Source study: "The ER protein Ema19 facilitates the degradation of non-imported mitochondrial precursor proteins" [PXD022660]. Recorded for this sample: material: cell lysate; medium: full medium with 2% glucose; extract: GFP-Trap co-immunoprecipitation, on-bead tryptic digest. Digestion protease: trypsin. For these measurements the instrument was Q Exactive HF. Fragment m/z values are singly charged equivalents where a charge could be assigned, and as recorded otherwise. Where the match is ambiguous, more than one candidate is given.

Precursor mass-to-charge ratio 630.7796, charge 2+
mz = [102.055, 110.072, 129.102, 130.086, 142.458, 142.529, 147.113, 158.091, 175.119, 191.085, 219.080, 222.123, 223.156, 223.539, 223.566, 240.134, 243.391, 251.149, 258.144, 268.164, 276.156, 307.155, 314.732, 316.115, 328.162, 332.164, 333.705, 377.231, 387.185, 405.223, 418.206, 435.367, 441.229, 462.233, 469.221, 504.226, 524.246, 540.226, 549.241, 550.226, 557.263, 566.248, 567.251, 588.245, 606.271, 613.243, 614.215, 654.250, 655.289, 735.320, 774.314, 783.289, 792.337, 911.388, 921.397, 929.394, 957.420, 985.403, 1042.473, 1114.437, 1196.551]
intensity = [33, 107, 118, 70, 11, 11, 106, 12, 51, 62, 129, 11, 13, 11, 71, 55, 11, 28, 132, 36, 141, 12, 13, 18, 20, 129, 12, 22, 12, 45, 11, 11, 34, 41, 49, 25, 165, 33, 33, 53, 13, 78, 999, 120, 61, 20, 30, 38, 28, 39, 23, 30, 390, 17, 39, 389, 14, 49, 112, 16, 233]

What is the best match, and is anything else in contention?
M[Oxidation]ALHGEGSGEEK (99%)

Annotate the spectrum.
102.055 (imm E), 110.072 (imm H), 129.102 (y(1)-H2O), 130.086 (y(1)-NH3), 147.113 (y(1)), 191.085 (a(2)), 219.080 (b(2)), 223.156 (LH-CO internal), 251.149 (LH internal), 258.144 (y(2)-H2O), 268.164 (b(3)-CH4SO), 276.156 (y(2)), 316.115 (GEE internal), 332.164 (b(3)), 387.185 (y(3)-H2O), 405.223 (b(4)-CH4SO), 441.229 (a(4)), 469.221 (b(4)), 557.263 (y(11)²⁺), 606.271 (y(6)), 655.289 (b(6)), 735.320 (y(7)), 792.337 (y(8)), 911.388 (y(9)-H2O), 929.394 (y(9)), 985.403 (b(10)), 1042.473 (y(10)), 1114.437 (b(11))